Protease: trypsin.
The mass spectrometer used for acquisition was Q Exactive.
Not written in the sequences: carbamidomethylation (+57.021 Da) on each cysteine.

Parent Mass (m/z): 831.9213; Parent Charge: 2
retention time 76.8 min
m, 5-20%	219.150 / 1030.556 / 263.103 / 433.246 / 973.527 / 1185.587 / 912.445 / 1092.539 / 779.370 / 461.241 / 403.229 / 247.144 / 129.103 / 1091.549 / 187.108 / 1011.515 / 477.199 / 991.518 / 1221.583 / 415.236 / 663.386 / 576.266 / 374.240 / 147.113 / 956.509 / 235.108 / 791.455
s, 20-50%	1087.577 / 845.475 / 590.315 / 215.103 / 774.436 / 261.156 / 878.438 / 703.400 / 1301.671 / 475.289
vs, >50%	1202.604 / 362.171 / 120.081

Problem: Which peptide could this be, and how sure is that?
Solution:
* VDFVDGGQAAIDTINK - 99%

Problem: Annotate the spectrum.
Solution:
- y12, 1202.604
- b3, 362.171
- F immonium, 120.081
- y11, 1087.577
- y8, 845.475
- y5, 590.315
- b2, 215.103
- y7, 774.436
- y2, 261.156
- y6, 703.400
- y13, 1301.671
- y4, 475.289
- int. FV-CO, 219.150
- y10, 1030.556
- int. DF, 263.103
- a4, 433.246
- y9, 973.527
- y12-NH3, 1185.587
- b4, 461.241
- int. FV, 247.144
- y1-H2O, 129.103
- a2, 187.108
- int. DFVD, 477.199
- b5, 576.266
- y3, 374.240
- y1, 147.113
- y9-NH3, 956.509
- int. DF-CO, 235.108